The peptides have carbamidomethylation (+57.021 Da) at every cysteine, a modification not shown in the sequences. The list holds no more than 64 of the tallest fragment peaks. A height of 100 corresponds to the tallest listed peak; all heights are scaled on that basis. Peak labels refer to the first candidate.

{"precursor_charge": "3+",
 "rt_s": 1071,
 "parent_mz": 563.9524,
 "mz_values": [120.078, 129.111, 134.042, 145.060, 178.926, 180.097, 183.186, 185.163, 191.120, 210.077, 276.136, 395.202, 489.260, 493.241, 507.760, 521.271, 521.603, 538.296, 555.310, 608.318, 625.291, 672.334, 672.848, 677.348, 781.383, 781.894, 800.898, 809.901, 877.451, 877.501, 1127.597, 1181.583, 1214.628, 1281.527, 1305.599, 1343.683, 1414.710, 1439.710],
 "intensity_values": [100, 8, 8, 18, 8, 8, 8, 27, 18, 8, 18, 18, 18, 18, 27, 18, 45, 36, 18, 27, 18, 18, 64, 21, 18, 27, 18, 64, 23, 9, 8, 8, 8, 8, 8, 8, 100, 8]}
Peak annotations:
489.260,y5
677.348,y7 +ST
877.451,y9 +SL
507.760,y10²⁺ +H
1127.597,y11 +I
1214.628,y12 +S
1343.683,y13 +E
672.334,y13²⁺
1414.710,y14 +A
781.383,y15²⁺ +F
809.901,y16²⁺ +G
276.136,b3 +AGF
555.310,y11-H2O²⁺
800.898,y16-H2O²⁺
120.078,F immonium
Matches:
- AGFAESIHSLSTPSASK (0.99)
Mods: none; Chemical formula: C73H116N20O26; Calculated mass: 1688.8370 Da; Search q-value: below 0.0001; Observed mass: 1688.835 Da; Stretches of unproven order: S9-L10, S11-T12, P13-K17

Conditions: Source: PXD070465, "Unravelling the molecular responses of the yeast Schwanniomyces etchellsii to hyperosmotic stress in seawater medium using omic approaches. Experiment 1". enzyme=trypsin. The mass spectrometer was TripleTOF 6600+.